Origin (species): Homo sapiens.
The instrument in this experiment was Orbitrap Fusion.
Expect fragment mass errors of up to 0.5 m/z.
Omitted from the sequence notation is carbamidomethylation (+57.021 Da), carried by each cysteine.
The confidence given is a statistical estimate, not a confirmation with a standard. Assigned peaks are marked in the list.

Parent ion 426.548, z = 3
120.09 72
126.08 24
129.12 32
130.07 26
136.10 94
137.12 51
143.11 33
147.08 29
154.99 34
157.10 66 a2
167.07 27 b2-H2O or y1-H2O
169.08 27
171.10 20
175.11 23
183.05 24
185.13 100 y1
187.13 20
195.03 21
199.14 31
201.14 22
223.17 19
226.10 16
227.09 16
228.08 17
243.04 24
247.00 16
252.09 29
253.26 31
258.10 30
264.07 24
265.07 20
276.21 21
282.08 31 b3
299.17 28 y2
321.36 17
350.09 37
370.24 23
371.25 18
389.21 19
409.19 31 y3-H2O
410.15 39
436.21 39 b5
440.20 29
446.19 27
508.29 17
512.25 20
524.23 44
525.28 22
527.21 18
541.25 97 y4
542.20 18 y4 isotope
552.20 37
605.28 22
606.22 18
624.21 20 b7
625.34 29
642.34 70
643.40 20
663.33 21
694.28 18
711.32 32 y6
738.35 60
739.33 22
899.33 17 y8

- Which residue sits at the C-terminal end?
  Arginine [R].

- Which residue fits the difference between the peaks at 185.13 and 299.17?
  A difference of 114.04 is observed; it matches asparagine (N), residue mass 114.04.

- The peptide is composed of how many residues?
  It has 12 residues.

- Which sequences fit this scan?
    SPPPGMGLNQNR(+10.01) | 99%

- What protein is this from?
  Splicing factor, proline- and glutamine-rich (SFPQ, P23246), residues 33 to 44.

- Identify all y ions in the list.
  y1, y2, y4, y6 and y8.

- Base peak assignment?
  m/z 185.13 is assigned as y1, that is, the last residue (R), charge 1+.

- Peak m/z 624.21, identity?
  m/z: 624.21 | Ion: b7 | Description: the first 7 residues (SPPPGMG), charge 1+